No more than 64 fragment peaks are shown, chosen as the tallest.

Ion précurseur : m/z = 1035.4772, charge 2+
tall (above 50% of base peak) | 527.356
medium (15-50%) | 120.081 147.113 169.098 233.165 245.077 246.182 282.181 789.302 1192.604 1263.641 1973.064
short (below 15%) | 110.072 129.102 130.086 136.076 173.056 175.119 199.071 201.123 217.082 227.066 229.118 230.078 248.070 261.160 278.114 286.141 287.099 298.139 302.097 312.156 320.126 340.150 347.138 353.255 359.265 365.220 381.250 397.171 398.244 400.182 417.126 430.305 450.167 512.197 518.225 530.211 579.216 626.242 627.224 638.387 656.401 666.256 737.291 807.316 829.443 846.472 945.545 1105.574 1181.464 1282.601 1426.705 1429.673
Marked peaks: {"y1 +K": 147.113, "y2 +V": 246.182, "y3 +I": 359.265, "y4 +A": 430.305, "y5 +P": 527.356, "y6 +E": 656.401, "y7 +W(kyn)": 846.472, "y8 +V": 945.545, "y9 +C(cam)": 1105.574, "y10 +S": 1192.604, "y11 +A": 1263.641, "y12 +Y": 1426.705, "b2 +ED": 245.077, "b5 +IGD": 530.211, "b7 +NY": 807.316, "y1-H2O": 129.102, "y1-NH3": 130.086, "y6-H2O": 638.387, "y7-NH3": 829.443, "b2-H2O": 227.066, "b3-H2O": 340.150, "b4-H2O": 397.171, "b5-H2O": 512.197, "b6-H2O": 626.242, "b6-NH3": 627.224, "b7-H2O": 789.302, "a2": 217.082, "int(PA)": 169.098, "int(GD)": 173.056, "int(DI-CO)": 201.123, "int(DI)": 229.118, "int(DN)": 230.078, "int(SC(cam))": 248.070, "int(NY)": 278.114, "int(PAI)": 282.181, "int(DIG)": 286.141, "int(GDN)": 287.099, "int(EPA)": 298.139, "int(W(kyn)E)": 320.126, "int(SC(cam)V)": 347.138, "int(PAIV)": 381.250, "int(IGDN)": 400.182, "imm(Y)": 136.076}
Candidate sequences:
  EDIGDNYASC(cam)VW(kyn)EPAIVK - 90%
Error: -0.6 ppm; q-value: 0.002; Measured neutral mass: 2068.940 Da

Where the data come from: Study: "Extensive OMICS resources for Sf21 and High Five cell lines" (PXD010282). The study covers Spodoptera frugiperda and Trichoplusia ni. Experimental condition: strain: Sf21; material: cells; extract: tryptic peptides, high pH reversed-phase prefractionated; method: MaxQuant Andromeda peak list, HCD FTMS. Proteins were proteolysed with trypsin. Note that fragments of known charge are reported as if singly charged.